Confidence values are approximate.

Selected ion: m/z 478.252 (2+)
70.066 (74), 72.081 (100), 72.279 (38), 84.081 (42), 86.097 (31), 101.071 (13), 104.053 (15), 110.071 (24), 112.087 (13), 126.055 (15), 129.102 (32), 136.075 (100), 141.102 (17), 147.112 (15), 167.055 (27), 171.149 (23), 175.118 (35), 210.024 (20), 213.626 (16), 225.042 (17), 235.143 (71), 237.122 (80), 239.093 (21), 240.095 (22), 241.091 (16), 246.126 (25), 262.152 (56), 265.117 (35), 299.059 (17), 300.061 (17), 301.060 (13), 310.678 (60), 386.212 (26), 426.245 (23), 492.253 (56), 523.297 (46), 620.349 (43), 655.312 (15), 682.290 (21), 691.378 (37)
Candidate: TYAPPPPGR (prob. 99%)
Intensity explained: 43%; From protein: General secretion pathway protein F (gspF, A0A0K2GC48); Position in protein: 57-65
Annotated peaks: 70.066 -> imm. P, 112.087 -> imm. R-NH3, 136.075 -> imm. Y, 175.118 -> y1, 213.626 -> y4 2+, 237.122 -> a2, 262.152 -> y5 2+, 265.117 -> b2, 310.678 -> y6 2+, 426.245 -> y4, 523.297 -> y5, 620.349 -> y6

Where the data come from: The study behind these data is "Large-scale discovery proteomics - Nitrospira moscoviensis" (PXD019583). Sampled organism(s): Nitrospira moscoviensis. Sample conditions: run type: fraction series; strain: M-1; genome: NZ_CP011801.1; material: cells; medium: NOB mineral salts medium with nitrite; setting: membrane bioreactor, steady state; extract: soluble protein fraction, high pH reversed-phase fractionated; fraction: high pH fraction 3. Digestion protease: trypsin. The instrument in this experiment was Q Exactive.